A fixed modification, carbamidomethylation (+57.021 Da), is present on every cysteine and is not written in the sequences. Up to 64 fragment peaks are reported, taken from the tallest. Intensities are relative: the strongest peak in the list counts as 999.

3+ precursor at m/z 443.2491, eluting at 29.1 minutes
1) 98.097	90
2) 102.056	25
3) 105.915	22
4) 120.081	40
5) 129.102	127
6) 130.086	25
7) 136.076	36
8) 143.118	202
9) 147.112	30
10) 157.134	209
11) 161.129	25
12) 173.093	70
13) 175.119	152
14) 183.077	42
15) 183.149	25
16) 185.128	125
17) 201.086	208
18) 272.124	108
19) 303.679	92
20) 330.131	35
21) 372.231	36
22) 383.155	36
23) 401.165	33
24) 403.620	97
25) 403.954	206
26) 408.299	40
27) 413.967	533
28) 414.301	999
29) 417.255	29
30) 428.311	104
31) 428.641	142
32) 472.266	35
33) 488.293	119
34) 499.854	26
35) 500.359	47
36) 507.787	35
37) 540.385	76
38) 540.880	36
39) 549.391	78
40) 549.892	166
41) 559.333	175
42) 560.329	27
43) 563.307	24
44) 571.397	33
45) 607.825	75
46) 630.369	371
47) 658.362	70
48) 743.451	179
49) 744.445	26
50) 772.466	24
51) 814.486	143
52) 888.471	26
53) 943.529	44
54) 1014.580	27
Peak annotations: y1 at 175.119, y3 at 417.255, y4 at 488.293, y5 at 559.333, y6 at 630.369, y7 at 743.451, y7^2+ at 372.231, y8 at 814.486, y9 at 943.529, y9^2+ at 472.266, y10 at 1014.580, y10^2+ at 507.787, y12^2+ at 607.825, b2 at 185.128, y11-18^2+ at 563.307, a2 at 157.134, internal AEA at 272.124, internal EAE at 330.131, internal AEAE at 401.165, Imm-E at 102.056
Potential peptides:
1. LAEAEALAAANKR (secure)
Modified residues: none
Molecular formula: C56H98N18O19
Monoisotopic mass: 1326.7256 Da
Mass error: -0.1 ppm
Intensity explained: 34%
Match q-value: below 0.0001
Measured neutral mass: 1326.725 Da
Order not shown by the fragments: N11-K12

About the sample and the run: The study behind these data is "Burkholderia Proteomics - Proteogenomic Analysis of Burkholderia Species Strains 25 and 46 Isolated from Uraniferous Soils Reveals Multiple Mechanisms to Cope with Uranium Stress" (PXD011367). The sample comes from Burkholderia sp. H5.7(2011). Recorded for this sample: strain: SRS-46; genome: SAMN08567954; material: cells; treatment: uranyl nitrate; dose: 1000 µM uranium; time: 1 day; medium: 4 M medium with 0.04% yeast extract. The protein sample was treated with trypsin for digestion. Mass spectrometer used: Q Exactive.